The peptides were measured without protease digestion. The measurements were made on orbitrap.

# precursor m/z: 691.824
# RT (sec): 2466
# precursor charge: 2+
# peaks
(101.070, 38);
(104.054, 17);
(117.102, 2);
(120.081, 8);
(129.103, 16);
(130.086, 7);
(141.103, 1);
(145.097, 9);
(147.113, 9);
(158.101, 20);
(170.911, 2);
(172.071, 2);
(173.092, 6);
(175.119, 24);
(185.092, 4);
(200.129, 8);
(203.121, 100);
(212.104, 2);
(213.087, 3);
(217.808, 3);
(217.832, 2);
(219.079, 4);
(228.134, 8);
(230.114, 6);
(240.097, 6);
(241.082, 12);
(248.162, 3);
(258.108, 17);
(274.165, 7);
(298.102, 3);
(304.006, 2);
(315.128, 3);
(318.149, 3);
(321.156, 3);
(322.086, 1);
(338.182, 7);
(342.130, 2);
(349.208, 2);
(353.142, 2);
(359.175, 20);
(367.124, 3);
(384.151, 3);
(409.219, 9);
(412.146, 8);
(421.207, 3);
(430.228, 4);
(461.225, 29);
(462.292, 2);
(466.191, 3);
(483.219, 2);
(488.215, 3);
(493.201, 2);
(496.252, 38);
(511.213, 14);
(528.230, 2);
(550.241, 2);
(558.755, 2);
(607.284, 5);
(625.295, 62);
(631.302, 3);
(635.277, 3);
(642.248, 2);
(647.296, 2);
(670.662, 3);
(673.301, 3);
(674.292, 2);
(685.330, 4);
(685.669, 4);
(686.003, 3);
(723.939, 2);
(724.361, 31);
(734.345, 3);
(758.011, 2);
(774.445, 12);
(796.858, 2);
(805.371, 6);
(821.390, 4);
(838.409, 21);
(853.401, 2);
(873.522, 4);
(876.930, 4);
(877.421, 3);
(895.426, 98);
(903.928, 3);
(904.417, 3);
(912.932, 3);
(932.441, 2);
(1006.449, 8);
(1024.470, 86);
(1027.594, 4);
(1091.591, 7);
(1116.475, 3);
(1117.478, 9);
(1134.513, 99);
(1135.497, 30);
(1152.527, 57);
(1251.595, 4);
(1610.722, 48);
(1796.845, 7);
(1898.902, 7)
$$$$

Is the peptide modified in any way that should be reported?
No, nothing to report.

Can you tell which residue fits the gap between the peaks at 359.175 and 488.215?
Gap: 129.040 | Match: glutamate (E) | Residue mass: 129.043

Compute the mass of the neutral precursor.
1381.633 Da, calculated as (m/z − 1.00728) × 2.

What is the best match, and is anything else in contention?
MVQEGNVESAYR
Assignment confidence: 99%

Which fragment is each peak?
y1 (175.119), y2 (338.182), y3 (409.219), y4 (496.252), y5 (625.295), y6 (724.361), y7 (838.409), y8 (895.426), y9 (1024.470), y10 (1152.527), y11 (1251.595), b3 (359.175), b4 (488.215), y2-NH3 (321.156), y5-H2O (607.284), y8-H2O (877.421), y9-H2O (1006.449), y10-H2O (1134.513), y10-NH3 (1135.497), b6-NH3 (642.248), a2 (203.121), int GN (172.071), int VQ (228.134), int QE-CO (230.114), int QE-H2O (240.097), int QE (258.108), int QEG (315.128), immonium Q (101.070), immonium M (104.054)